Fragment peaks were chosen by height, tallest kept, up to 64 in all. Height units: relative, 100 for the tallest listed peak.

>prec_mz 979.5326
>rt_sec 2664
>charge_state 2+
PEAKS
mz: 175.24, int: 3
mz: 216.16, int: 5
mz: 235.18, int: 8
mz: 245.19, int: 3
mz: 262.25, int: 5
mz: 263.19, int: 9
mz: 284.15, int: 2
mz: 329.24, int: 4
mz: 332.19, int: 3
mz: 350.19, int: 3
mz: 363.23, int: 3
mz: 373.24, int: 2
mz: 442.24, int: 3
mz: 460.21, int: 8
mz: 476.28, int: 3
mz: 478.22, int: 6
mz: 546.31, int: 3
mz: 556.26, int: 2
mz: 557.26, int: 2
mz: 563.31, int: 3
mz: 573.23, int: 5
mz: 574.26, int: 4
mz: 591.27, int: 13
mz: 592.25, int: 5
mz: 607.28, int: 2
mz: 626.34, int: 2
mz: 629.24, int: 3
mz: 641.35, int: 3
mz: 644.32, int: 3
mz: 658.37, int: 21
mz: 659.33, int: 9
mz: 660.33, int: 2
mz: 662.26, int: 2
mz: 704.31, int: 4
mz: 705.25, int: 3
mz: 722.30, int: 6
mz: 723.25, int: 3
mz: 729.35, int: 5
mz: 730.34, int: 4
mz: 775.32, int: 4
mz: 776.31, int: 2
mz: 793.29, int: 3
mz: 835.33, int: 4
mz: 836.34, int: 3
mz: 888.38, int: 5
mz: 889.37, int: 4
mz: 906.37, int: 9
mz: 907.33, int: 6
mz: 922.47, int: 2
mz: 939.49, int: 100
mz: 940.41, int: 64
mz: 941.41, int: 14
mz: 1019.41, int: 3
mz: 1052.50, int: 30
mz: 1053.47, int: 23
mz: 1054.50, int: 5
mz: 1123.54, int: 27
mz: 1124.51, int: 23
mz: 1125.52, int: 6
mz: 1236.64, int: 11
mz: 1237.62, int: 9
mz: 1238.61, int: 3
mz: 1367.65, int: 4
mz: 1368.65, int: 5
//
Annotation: 235.18 = a2; 262.25 = y2; 263.19 = b2; 332.19 = b3-H2O; 350.19 = b3; 460.21 = b4-H2O; 478.22 = b4; 563.31 = a5; 573.23 = b5-H2O; 591.27 = b5; 592.25 = b5 isotope; 641.35 = y5-NH3; 658.37 = y5; 659.33 = y5 isotope; 704.31 = b6-H2O; 722.30 = b6; 723.25 = b6 isotope; 729.35 = y6; 835.33 = b7; 836.34 = b7 isotope; 888.38 = b8-H2O; 906.37 = b8; 907.33 = b8 isotope; 939.49 = y8; 940.41 = y8 isotope; 1019.41 = b9; 1052.50 = y9; 1053.47 = y9 isotope; 1123.54 = y10; 1124.51 = y10 isotope; 1236.64 = y11; 1237.62 = y11 isotope; 1367.65 = y12
Peptide call: DFSQLMLALPLAPWISR (0.99)
Monoisotopic mass: 1957.0495 Da
Precursor error: +0.6 ppm
Intensity explained: 80%
Backbone bonds with an ion: 11 of 16
Taxon: Drosophila melanogaster
Order not fixed by the main ion series: D1-F2, P10-L11, P13-I15, S16-R17

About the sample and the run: The study covers Drosophila melanogaster and Homo sapiens. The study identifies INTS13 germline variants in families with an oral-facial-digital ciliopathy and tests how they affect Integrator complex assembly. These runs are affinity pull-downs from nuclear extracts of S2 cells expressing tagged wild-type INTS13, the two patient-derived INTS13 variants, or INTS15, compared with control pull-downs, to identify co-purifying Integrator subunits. Sample conditions: strain: S2. Protease: trypsin. Which instrument? Orbitrap Fusion. Expect fragment mass errors of up to 0.5 m/z.